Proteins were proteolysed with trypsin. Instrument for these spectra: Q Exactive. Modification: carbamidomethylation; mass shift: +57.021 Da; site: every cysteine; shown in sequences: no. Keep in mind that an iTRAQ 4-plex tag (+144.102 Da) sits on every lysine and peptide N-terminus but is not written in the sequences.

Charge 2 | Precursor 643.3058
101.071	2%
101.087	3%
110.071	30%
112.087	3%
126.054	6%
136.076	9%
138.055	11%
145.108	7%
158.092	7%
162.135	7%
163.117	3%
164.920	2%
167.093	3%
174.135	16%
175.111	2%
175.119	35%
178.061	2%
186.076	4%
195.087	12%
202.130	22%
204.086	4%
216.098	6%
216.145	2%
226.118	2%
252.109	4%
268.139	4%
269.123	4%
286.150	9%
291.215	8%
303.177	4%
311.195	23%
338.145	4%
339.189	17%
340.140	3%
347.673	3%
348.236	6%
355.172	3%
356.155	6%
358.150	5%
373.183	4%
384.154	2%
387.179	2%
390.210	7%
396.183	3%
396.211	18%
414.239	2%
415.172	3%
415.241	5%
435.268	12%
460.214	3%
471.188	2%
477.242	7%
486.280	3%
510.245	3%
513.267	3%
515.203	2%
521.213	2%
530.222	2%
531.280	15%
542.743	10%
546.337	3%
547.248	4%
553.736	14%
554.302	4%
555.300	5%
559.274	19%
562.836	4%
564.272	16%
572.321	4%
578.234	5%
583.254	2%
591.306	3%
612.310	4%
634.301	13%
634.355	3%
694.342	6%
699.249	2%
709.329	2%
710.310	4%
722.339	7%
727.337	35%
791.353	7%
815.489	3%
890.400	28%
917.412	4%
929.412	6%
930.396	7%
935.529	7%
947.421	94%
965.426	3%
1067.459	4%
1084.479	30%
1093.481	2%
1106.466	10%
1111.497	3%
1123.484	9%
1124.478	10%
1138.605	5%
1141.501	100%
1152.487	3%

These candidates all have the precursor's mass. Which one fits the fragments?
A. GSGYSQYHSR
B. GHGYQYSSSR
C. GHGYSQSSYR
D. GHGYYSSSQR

It is D, GHGYYSSSQR. The number of matched b and y ions is 5 for A, 11 for B, 11 for C and 16 for D.

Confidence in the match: confident
Marked peaks: 101.07 immonium Q | 110.07 immonium H | 112.09 immonium R-NH3 | 136.08 immonium Y | 145.11 intact tag | 158.09 y1-NH3 | 167.09 int. HG-CO | 174.14 a1 | 175.12 y1 | 195.09 int. HG | 202.13 b1 | 216.10 int. SQ | 286.15 y2-NH3 | 303.18 y2 | 311.20 a2 | 339.19 b2 | 358.15 int. HGY | 373.18 y3-NH3 | 384.15 int. GYY | 390.21 y3 | 396.18 b6-H2O^2+ | 396.21 b3 | 460.21 y4-NH3 | 471.19 int. GYYS | 477.24 y4 | 521.21 int. HGYY | 531.28 a4 | 542.74 y9^2+ | 547.25 y5-NH3 | 559.27 b4 | 564.27 y5 | 634.30 p-H2O^2+ | 694.34 a5 | 709.33 y6-H2O | 710.31 y6-NH3 | 722.34 b5 | 727.34 y6 | 791.35 b6-H2O | 890.40 y7 | 929.41 y8-H2O | 930.40 y8-NH3 | 947.42 y8 | 965.43 b8-H2O | 1067.46 y9-NH3 | 1084.48 y9 | 1093.48 b9-H2O | 1111.50 b9